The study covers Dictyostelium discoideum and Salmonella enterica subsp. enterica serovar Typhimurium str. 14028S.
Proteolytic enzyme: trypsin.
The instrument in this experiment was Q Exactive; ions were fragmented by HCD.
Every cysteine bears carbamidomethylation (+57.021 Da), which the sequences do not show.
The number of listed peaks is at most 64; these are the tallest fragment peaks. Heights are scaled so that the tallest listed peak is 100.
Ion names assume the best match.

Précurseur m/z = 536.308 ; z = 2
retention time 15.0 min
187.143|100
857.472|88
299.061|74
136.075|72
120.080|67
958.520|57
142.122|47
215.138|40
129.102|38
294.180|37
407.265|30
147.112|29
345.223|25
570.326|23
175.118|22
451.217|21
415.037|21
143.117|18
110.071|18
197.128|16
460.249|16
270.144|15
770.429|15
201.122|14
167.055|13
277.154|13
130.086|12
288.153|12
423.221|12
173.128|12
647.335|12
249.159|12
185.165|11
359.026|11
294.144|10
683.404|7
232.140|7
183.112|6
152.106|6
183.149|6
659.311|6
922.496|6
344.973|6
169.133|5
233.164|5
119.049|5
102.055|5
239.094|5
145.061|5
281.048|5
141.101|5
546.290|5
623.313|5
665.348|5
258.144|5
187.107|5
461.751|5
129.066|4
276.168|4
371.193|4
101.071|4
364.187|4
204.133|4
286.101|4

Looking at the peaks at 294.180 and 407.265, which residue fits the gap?
The residue matching the gap of 113.085 is leucine or isoleucine (L/I), residue mass 113.084.

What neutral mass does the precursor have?
1070.601 Da; that is (m/z − 1.00728) times 2.

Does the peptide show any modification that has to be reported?
No, nothing to report.

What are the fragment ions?
imm F 120.080
y1-H2O 129.102
y1-NH3 130.086
imm Y 136.075
y1 147.112
int(SL-CO) 173.128
int(SL-H2O) 183.112
a2 187.143
b2-H2O 197.128
int(SL) 201.122
b2 215.138
int(SSL-H2O) 270.144
y2-H2O 276.168
y2-NH3 277.154
int(SSL) 288.153
y2 294.180
int(SLY) 364.187
b4-H2O 371.193
y3 407.265
int(SSLY) 451.217
y4 570.326
b6-H2O 647.335
b6 665.348
y5 683.404
y7 857.472
y8 958.520

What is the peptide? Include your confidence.
ITSSLYLFK (prob. 0.99)

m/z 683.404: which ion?
The ion at m/z 683.404 is y5, corresponding to the last 5 residues (LYLFK), charge 1+.

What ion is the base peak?
The m/z 187.143 peak is a2, meaning the first 2 residues (IT), charge 1+, minus CO.

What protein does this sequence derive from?
Putative RNaseIII (DrnA, Q95ZG5, Dictyostelium discoideum), residues 938 to 946.

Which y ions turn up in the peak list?
y1, y2, y3, y4, y5, y7 and y8.